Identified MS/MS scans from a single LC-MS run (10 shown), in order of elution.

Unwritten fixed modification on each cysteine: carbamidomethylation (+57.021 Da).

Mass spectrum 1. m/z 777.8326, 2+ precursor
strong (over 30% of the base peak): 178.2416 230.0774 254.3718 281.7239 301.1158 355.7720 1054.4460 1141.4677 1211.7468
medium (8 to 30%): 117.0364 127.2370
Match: NDAISGGSEM[+15.9949]TVDDK
Confidence: good
Peak annotations: 1054.4460 y10, 1141.4677 y11 +S, 230.0774 b2 +ND, 301.1158 b3 +A

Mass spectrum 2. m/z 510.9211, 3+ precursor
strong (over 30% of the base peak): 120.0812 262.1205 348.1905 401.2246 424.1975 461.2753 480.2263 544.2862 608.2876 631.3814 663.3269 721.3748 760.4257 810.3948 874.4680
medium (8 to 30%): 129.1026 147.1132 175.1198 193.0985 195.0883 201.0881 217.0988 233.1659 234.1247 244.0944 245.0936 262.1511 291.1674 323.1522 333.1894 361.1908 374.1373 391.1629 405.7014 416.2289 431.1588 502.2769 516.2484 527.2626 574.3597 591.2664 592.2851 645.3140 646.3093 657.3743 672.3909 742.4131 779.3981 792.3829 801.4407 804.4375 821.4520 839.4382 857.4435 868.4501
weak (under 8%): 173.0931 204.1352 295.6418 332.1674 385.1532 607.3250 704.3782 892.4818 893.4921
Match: GHQTPAAFLQM[+15.9949]ASR
Confidence: firm
Peak annotations: 175.1198 y1 +R, 262.1511 y2 +S, 333.1894 y3 +A, 480.2263 y4 +M[+15.9949], 608.2876 y5 +Q, 721.3748 y6 +L, 361.1908 y6++, 868.4501 y7 +F, 195.0883 b2 +GH, 323.1522 b3 +Q, 424.1975 b4 +T, 592.2851 b6 +PA, 663.3269 b7 +A, 332.1674 b7++, 810.3948 b8 +F, 405.7014 b8++, 416.2289 y4-CH4SO, 544.2862 y5-CH4SO, 591.2664 y5-NH3, 295.6418 y5-H2O++, 657.3743 y6-CH4SO, 804.4375 y7-CH4SO, 645.3140 b7-H2O, 646.3093 b7-NH3, 792.3829 b8-H2O, 120.0812 Imm-F
Probable co-eluting peptide: FNEGLLGSGK [z=2] - 147.1132 y1, 204.1352 y2, 262.1205 b2, 291.1674 y3, 348.1905 y4, 391.1629 b3, 461.2753 y5, 574.3597 y6, 631.3814 y7, 760.4257 y8, 874.4680 y9

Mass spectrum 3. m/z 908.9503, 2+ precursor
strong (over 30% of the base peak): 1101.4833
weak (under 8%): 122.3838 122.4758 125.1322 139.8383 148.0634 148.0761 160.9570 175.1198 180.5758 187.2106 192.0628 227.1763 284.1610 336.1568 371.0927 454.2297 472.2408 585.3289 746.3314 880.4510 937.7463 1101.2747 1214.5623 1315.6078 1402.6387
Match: LLSTSTIPEENEEQAR
Confidence: good
Peak annotations: 175.1198 y1 +R, 746.3314 y6, 1101.4833 y9 +PEE, 1214.5623 y10 +I, 1315.6078 y11 +T, 1402.6387 y12 +S, 227.1763 b2 +LL, 585.3289 b6-H2O

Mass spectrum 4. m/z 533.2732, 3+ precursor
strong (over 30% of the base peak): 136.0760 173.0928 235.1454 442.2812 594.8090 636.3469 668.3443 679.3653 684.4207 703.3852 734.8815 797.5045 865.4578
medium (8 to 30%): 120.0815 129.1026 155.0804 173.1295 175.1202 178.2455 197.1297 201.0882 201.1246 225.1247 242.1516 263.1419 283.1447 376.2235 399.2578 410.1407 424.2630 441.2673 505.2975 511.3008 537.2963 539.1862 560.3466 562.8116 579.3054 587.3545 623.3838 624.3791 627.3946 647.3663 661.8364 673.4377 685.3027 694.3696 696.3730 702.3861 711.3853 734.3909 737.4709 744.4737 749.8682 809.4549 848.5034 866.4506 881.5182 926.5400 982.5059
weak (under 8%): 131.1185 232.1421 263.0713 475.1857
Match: VYFDM[+15.9949]EIGGKPIGR
Confidence: firm
Peak annotations: 175.1202 y1 +R, 232.1421 y2 +G, 442.2812 y4 +PI, 627.3946 y6 +GK, 684.4207 y7 +G, 797.5045 y8 +I, 399.2578 y8++, 926.5400 y9 +E, 537.2963 y10++ +M[+15.9949], 594.8090 y11++ +D, 668.3443 y12++ +F, 749.8682 y13++ +Y, 263.1419 b2 +VY, 505.2975 y10-CH4SO++, 562.8116 y11-CH4SO++, 636.3469 y12-CH4SO++, 235.1454 a2, 410.1407 FDM[+15.9949] internal, 539.1862 FDM[+15.9949]E internal, 120.0815 Imm-F, 136.0760 Imm-Y

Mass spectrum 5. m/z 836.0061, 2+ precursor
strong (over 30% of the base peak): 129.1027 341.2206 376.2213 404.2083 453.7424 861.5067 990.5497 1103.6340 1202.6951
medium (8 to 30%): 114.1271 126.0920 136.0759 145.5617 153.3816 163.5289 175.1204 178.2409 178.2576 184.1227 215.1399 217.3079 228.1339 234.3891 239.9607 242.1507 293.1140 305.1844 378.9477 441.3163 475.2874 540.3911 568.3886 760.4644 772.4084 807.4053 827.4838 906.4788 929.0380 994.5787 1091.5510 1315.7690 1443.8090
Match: KVQLVIETTLAVAGTK
Confidence: firm
Peak annotations: 305.1844 y3 +GTK, 376.2213 y4 +A, 475.2874 y5 +V, 760.4644 y8 +TLA, 861.5067 y9 +T, 990.5497 y10 +E, 1103.6340 y11 +I, 1202.6951 y12 +V, 1315.7690 y13 +L, 568.3886 b5, 129.1027 y1-H2O, 994.5787 b9-H2O, 540.3911 a5, 827.4838 precursor-NH3++, 215.1399 TL internal, 228.1339 VQ internal, 242.1507 QL internal, 341.2206 VQL internal

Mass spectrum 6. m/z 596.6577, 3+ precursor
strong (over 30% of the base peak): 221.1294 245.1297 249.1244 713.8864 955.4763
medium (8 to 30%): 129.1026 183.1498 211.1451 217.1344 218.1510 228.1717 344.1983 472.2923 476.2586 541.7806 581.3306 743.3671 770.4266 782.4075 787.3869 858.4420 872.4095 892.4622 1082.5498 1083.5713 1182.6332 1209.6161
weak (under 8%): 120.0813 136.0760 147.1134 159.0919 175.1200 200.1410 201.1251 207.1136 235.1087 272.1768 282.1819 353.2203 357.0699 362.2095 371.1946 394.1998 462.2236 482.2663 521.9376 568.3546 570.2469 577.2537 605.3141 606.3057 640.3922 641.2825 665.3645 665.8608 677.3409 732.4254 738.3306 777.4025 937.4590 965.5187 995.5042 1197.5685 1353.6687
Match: TFIPFVKPAPIDEDAK
Confidence: firm
Peak annotations: 147.1134 y1 +K, 218.1510 y2 +A, 462.2236 y4 +ED, 577.2537 y5 +D, 787.3869 y7 +PI, 394.1998 y7++, 955.4763 y9 +PA, 1083.5713 y10 +K, 1182.6332 y11 +V, 665.3645 y12++ +F, 713.8864 y13++ +P, 476.2586 y13+++, 770.4266 y14++ +I, 249.1244 b2 +TF, 362.2095 b3 +I, 129.1026 y1-H2O, 200.1410 y2-H2O, 201.1251 y2-NH3, 937.4590 y9-H2O, 344.1983 b3-H2O, 777.4025 b14-NH3++, 221.1294 a2, 183.1498 IP-CO internal, 211.1451 IP internal, 217.1344 PF-CO internal, 228.1717 VK internal, 245.1297 PF internal, 282.1819 API internal, 472.2923 PFVK internal, 570.2469 PIDED internal, 641.2825 PIDEDA internal, 120.0813 Imm-F, 665.8608 y12++ isotope

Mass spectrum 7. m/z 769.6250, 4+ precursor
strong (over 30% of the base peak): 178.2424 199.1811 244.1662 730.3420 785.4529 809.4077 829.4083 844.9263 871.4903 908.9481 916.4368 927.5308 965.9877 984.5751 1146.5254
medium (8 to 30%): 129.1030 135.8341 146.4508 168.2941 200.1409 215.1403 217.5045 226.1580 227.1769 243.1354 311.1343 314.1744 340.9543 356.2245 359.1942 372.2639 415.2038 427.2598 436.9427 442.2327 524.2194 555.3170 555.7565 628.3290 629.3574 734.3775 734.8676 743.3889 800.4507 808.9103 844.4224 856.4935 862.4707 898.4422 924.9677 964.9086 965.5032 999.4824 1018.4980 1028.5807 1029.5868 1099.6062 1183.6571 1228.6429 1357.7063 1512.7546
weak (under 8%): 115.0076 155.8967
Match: LRDTEDVSTEIEAMQEEATAAGVQEKPK
Confidence: firm
Peak annotations: 244.1662 y2 +PK, 372.2639 y3 +K, 629.3574 y5 +QE, 785.4529 y7 +GV, 856.4935 y8 +A, 927.5308 y9 +A, 1028.5807 y10 +T, 1099.6062 y11 +A, 1228.6429 y12 +E, 1357.7063 y13 +E, 743.3889 y14++ +Q, 808.9103 y15++ +M, 844.4224 y16++ +A, 908.9481 y17++ +E, 730.3420 b6, 829.4083 b7 +V, 415.2038 b7++, 916.4368 b8 +S, 1146.5254 b10 +TE, 129.1030 y1-H2O, 226.1580 y2-H2O, 734.3775 y14-H2O++, 734.8676 y14-NH3++, 898.4422 b8-H2O, 999.4824 b9-H2O, 215.1403 EI-CO internal, 243.1354 EI internal, 314.1744 IEA internal, 809.4077 y15++ isotope, 844.9263 y16++ isotope, 1029.5868 y10 isotope

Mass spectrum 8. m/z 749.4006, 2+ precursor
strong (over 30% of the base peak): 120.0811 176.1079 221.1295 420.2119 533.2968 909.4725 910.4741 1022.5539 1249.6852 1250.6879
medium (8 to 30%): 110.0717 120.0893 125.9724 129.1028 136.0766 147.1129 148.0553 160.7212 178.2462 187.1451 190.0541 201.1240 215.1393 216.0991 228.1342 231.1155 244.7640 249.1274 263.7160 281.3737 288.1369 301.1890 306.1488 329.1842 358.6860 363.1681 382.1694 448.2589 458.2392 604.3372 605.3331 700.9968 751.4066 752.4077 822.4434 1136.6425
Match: FTGGLLSAFALTGDK
Confidence: firm
Peak annotations: 147.1129 y1 +K, 420.2119 y4 +TGD, 533.2968 y5 +L, 604.3372 y6 +A, 751.4066 y7 +F, 822.4434 y8 +A, 909.4725 y9 +S, 1022.5539 y10 +L, 1249.6852 y13 +GGL, 249.1274 b2 +FT, 306.1488 b3 +G, 363.1681 b4 +G, 129.1028 y1-H2O, 231.1155 b2-H2O, 288.1369 b3-H2O, 458.2392 b5-H2O, 221.1295 a2, 187.1451 LT-CO internal, 201.1240 LS internal, 215.1393 LT internal, 216.0991 TGG internal, 228.1342 GGL internal, 329.1842 TGGL internal, 120.0811 Imm-F, 1250.6879 y13 isotope

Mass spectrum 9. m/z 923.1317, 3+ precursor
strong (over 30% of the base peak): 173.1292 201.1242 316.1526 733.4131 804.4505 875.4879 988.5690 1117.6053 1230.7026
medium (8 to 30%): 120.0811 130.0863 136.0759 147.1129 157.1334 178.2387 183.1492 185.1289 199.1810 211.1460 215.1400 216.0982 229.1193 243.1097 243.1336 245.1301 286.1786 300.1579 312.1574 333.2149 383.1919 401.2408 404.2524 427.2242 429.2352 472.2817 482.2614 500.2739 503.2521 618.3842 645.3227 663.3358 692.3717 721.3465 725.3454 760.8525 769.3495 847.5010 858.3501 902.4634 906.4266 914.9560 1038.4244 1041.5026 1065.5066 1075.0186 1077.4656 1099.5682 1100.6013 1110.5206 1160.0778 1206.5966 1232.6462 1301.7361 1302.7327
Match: TVDIAYGGENGFNQAIELAADTLASVK
Confidence: firm
Peak annotations: 147.1129 y1 +K, 333.2149 y3 +SV, 404.2524 y4 +A, 618.3842 y6 +TL, 733.4131 y7 +D, 804.4505 y8 +A, 875.4879 y9 +A, 988.5690 y10 +L, 1117.6053 y11 +E, 1230.7026 y12 +I, 1301.7361 y13 +A, 201.1242 b2 +TV, 316.1526 b3 +D, 429.2352 b4 +I, 500.2739 b5 +A, 663.3358 b6 +Y, 906.4266 b9 +GGE, 130.0863 y1-NH3, 1100.6013 y11-NH3, 482.2614 b5-H2O, 645.3227 b6-H2O, 173.1292 a2, 401.2408 a4, 472.2817 a5, 157.1334 IA-CO internal, 185.1289 IA internal, 215.1400 TL internal, 229.1193 DI internal, 243.1097 NQ internal, 243.1336 IE internal, 286.1786 TLA internal, 300.1579 DIA internal, 120.0811 Imm-F, 136.0759 Imm-Y

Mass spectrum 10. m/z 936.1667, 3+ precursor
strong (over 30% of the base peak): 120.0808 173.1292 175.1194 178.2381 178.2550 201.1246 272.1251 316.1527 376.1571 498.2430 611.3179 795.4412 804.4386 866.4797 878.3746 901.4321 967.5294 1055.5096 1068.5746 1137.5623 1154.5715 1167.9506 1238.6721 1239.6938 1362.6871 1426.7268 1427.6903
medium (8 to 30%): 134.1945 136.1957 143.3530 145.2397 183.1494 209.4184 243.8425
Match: TGVVSNAASNPGVILGMGLTTAALLGM[+15.9949]FK
Confidence: good
Peak annotations: 498.2430 y4, 611.3179 y5 +L, 795.4412 y7 +AL, 866.4797 y8 +A, 967.5294 y9 +T, 1068.5746 y10 +T, 1238.6721 y12 +GL, 1426.7268 y14 +GM, 901.4321 b10, 1055.5096 b12 +PG, 1154.5715 b13 +V, 1137.5623 b13-NH3, 120.0808 Imm-F

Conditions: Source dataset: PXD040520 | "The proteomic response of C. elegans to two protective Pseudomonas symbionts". The sample was taken from Caenorhabditis elegans. The study asks how two protective Pseudomonas isolates from the natural C. elegans microbiota change the host proteome. Wild-type worms were raised on peptone-free medium plates with lawns of P. lurida MYb11, P. fluorescens MYb115 or the control E. coli OP50, and were harvested as young adults, with four biological replicates per diet. Conditions of this sample: material: whole body; genotype: wild type; treatment: Pseudomonas lurida MYb11; time: 12 h post L4 (young adult); medium: peptone-free medium plates. enzyme=trypsin. Instrument: Orbitrap Fusion Lumos (fragmentation by HCD).